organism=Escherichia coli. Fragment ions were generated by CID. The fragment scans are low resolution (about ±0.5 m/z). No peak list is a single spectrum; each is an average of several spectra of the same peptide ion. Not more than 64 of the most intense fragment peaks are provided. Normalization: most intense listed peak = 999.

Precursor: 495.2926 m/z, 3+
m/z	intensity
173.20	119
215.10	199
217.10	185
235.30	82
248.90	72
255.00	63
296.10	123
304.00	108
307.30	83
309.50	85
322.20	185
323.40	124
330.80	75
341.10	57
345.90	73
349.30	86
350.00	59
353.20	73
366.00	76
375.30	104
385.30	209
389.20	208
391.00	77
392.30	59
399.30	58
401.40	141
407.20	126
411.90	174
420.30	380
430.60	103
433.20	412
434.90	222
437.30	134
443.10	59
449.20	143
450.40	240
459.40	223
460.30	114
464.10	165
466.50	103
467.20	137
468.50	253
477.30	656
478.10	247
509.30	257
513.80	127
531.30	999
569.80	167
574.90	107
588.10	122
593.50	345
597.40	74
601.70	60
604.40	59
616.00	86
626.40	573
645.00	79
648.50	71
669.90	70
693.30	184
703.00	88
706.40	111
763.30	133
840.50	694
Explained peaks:
173.20: y3^2
531.30: y4
450.40: y8^2
217.10: b2
401.40: b4
350.00: b7^2
840.50: b9
477.30: b10^2
215.10: y2-17
626.40: y5-18
411.90: b9-18^2
468.50: b10-18^2
Best candidate: TDLALALAALWLGR
ID confidence: near certain
Modified residues: none
Calculated mass: 1482.8558 Da
Intensity explained: 39%
Cleavages seen: 7 of 13
Source protein: Enterobactin synthase component F (entF, P11454)
Residues whose order the peaks leave open: T1-D2, L3-A4, L5-A6, L12-R14